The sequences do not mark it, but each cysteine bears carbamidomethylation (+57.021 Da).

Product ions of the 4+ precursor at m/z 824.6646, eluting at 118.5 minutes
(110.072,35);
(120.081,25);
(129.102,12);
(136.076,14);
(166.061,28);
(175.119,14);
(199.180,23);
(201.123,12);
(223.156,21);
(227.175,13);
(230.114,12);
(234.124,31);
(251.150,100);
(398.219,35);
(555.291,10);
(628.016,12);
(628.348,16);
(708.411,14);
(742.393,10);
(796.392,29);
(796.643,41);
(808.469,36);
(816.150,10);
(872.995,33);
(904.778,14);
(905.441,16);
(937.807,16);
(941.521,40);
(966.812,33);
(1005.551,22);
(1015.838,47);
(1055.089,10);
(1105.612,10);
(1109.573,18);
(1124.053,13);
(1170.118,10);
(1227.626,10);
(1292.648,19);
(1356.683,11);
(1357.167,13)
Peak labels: 110.072 imm. H | 120.081 imm. F | 175.119 y1 | 199.180 internal IL-CO | 201.123 internal SI | 223.156 a2 | 227.175 internal IL | 234.124 b4-H2O²⁺ | 251.150 b2 | 398.219 b3 | 628.016 y17³⁺ | 628.348 y17³⁺ iso1 | 708.411 y6 | 796.392 y28⁴⁺ | 796.643 y28⁴⁺ iso1 | 808.469 y15²⁺ | 872.995 y16²⁺ | 904.778 y24³⁺ | 937.807 y25³⁺ | 941.521 y17²⁺ | 966.812 y26³⁺ | 1005.551 y18²⁺ | 1015.838 y27³⁺ | 1055.089 y19²⁺ | 1170.118 y21²⁺ | 1227.626 y22²⁺ | 1356.683 y24²⁺
Peptide candidates:
- LHFSVEEDDDVQHESILNRPGLGSIVFSR | 0.90
Formula: C144H223N41O48; Calculated mass: 3294.6269 Da; Precursor mass error: +0.7 ppm; Share of listed intensity explained: 79%; Cleavages seen: 14 of 28; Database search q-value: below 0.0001

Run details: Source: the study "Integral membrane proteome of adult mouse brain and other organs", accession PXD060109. Sample: Mus musculus. Recorded for this sample: genotype: wild type; material: kidney; extract: integral membrane fraction (carbonate-extracted); time: adult. The protease used was trypsin.